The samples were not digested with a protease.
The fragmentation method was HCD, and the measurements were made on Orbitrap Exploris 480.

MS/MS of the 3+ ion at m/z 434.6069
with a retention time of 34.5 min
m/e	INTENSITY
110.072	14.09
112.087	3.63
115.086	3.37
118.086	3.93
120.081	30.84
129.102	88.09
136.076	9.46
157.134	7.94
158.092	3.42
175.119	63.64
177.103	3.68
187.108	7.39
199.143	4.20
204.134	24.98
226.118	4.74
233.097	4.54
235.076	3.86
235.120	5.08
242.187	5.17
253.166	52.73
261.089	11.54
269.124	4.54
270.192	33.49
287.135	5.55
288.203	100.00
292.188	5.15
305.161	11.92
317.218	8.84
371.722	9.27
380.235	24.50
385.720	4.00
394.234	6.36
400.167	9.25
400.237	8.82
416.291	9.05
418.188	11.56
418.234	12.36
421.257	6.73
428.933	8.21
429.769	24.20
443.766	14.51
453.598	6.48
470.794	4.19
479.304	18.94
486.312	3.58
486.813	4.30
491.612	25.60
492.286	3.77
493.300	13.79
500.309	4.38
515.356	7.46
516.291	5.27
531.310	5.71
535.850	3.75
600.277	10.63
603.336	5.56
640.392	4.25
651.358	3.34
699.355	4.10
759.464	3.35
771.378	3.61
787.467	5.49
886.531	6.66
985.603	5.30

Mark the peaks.
imm. R-NH3 112.087, imm. F 120.081, a2 157.134, y2-NH3 187.108, y2 204.134, b5^2+ 292.188, y3 317.218, b7-NH3^2+ 385.720, b7^2+ 394.234, y4 416.291, prec-NH3^3+ 428.933, b8^2+ 443.766, b9^2+ 493.300, y5 515.356, b6 640.392, a7 759.464, b7 787.467, b8 886.531, b9 985.603

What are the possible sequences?
ALRKNGFVVLKG [firm]

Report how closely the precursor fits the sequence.
Calculated m/z: 434.6066; error: +0.7 ppm.

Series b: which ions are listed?
b5, b6, b7, b8 and b9.

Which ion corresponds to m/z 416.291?
The peak at m/z 416.291 is the ion y4, which here means the last 4 residues (VLKG), charge 1+.